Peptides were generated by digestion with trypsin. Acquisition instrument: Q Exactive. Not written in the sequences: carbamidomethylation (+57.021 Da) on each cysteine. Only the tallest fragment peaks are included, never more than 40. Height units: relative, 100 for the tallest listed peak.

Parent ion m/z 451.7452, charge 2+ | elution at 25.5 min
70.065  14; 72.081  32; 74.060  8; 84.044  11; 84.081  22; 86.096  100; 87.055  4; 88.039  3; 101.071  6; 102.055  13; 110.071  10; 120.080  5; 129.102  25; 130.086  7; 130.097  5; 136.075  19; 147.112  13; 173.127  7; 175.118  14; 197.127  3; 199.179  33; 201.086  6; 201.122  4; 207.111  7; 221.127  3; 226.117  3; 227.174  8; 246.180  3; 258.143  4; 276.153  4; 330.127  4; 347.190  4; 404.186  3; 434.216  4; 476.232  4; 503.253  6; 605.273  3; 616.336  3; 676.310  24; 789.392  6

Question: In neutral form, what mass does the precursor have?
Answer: In daltons, 901.476, from (m/z − 1.00728) × 2.

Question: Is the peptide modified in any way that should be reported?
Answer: Modifications to report: none.

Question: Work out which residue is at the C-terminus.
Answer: The residue is lysine (K).

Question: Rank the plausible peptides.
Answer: LLAEEAEK
Probability: 99%

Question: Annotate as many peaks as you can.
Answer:
immonium E-H2O	84.044
immonium K-NH3	84.081
immonium L/I	86.096
immonium E	102.055
y1-H2O	129.102
y1-NH3	130.086
y1	147.112
a2	199.179
internal AE	201.086
b2	227.174
y2-H2O	258.143
y2	276.153
internal AEE	330.127
y3	347.190
y4	476.232
y5	605.273
y6	676.310
y7	789.392

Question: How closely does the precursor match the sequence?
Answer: Referenced to the computed m/z of 451.7451, the error is +0.2 ppm.